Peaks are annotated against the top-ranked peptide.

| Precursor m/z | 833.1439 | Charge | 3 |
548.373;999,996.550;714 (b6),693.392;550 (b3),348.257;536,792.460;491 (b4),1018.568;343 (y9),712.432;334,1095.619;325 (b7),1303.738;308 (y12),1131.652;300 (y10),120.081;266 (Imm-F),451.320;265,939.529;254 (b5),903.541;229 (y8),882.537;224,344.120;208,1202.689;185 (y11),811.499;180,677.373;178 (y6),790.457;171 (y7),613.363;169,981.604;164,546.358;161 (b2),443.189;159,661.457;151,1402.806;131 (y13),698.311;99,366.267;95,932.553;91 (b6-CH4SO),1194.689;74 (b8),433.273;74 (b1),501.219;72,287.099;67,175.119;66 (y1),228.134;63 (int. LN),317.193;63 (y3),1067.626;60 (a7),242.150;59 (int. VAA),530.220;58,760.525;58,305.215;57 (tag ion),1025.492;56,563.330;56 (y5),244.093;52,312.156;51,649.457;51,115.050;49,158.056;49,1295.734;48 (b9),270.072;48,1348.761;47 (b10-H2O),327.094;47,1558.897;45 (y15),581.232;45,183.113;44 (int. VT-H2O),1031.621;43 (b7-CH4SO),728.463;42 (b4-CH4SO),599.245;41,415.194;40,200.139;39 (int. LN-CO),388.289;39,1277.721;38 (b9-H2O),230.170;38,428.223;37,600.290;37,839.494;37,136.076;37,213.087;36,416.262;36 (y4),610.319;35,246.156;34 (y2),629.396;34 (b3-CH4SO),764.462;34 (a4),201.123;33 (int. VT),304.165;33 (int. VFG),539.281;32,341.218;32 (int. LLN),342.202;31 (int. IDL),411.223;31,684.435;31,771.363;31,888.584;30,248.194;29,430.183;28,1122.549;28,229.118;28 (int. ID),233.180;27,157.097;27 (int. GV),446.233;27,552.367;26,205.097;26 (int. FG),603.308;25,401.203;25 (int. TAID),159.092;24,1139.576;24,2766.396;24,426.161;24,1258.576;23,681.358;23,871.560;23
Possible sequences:
- (tmtpro)-QLM(ox)VFGVVTAIDLLNFVAAR, near certain, 99%
Modifications: a TMTpro tag on the N-terminus and oxidation on M3; Elemental formula: C109[13C]7H190N26[15N]2O30S; Backbone bonds with an ion: 19 of 19; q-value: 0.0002; Source protein: Cystathionine beta-synthase (Cbs, P32232); Location: 537-556

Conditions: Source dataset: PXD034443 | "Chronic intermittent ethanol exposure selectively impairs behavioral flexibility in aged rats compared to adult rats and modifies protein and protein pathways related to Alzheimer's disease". The sample originates from Rattus norvegicus. Conditions of this sample: material: hippocampus; time: aged (70 weeks old at start); tmt mix: ethanol gavage and water gavage rats; fraction: 17. Proteolytic enzyme: trypsin. Instrument used: Q Exactive HF.